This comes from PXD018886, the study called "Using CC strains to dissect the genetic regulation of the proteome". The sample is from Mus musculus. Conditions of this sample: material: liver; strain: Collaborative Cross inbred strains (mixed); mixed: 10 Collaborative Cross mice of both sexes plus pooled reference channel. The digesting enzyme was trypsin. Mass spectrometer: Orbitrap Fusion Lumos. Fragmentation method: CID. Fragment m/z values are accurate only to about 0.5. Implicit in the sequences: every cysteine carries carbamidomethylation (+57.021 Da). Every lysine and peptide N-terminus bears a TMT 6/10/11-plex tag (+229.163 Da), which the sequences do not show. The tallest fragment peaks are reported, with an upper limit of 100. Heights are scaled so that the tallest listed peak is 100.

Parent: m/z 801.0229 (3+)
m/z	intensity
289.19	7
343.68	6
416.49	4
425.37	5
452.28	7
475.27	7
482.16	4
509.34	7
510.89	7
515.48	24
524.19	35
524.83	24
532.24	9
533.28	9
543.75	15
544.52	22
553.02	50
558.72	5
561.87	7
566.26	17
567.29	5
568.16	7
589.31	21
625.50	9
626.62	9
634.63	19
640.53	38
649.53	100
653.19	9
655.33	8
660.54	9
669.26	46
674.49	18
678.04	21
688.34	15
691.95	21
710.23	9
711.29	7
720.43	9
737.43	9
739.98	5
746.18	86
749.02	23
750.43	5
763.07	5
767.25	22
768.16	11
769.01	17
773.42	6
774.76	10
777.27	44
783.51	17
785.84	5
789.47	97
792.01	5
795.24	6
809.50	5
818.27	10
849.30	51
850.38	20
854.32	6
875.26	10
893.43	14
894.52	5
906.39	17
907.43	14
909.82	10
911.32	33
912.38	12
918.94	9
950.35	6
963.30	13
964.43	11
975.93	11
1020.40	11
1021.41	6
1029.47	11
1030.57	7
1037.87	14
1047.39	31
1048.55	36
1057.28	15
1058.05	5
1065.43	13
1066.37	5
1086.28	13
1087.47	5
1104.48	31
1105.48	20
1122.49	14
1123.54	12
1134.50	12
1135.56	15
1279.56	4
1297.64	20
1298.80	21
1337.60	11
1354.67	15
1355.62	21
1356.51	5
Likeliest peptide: unidentified
Measured neutral mass: 2400.047 Da